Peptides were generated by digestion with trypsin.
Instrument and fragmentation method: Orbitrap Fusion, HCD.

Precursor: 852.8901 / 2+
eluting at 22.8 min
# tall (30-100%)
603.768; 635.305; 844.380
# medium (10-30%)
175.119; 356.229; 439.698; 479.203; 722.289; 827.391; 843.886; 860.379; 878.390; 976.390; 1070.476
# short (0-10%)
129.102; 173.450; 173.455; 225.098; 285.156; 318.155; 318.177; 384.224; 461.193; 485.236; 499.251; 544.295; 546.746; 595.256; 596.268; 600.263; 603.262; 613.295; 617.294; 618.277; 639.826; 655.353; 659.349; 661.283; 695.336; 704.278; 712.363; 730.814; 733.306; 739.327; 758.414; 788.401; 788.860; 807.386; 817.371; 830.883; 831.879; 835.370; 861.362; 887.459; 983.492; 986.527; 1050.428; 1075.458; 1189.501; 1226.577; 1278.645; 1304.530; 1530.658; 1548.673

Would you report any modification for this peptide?
Yes. Reportable: carbamidomethylation on C13.

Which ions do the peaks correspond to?
175.119 -> y1 | 285.156 -> b4 | 356.229 -> a5 | 384.224 -> b5 | 461.193 -> internal-GC(+57.02)SR | 499.251 -> b6 | 546.746 -> y9^2+ | 595.256 -> y10-NH3^2+ | 596.268 -> b7-NH3 | 603.768 -> y10^2+ | 613.295 -> b7 | 617.294 -> y5-H2O | 618.277 -> y5-NH3 | 635.305 -> y5 | 661.283 -> y11^2+ | 695.336 -> b8-NH3 | 712.363 -> b8 | 730.814 -> y13-NH3^2+ | 733.306 -> y6-NH3 | 739.327 -> y13^2+ | 788.860 -> y14^2+ | 817.371 -> y15^2+ | 827.391 -> b9 | 843.886 -> prec-H2O^2+ | 844.380 -> prec-NH3^2+ | 860.379 -> y7-H2O | 861.362 -> y7-NH3 | 878.390 -> y7 | 976.390 -> y8-NH3 | 1070.476 -> b11 | 1075.458 -> y9-NH3 | 1189.501 -> y10-NH3 | 1304.530 -> y11-NH3 | 1530.658 -> b15

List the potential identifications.
AGVGVDNVDQDGC(+57.02)SRR [99%]

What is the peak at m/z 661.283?
The ion y11^2+ accounts for m/z 661.283: the last 11 residues (DNVDQDGCSRR), charge 2+.

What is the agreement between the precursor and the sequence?
Calculation gives m/z 852.8895, hence an error of +0.6 ppm.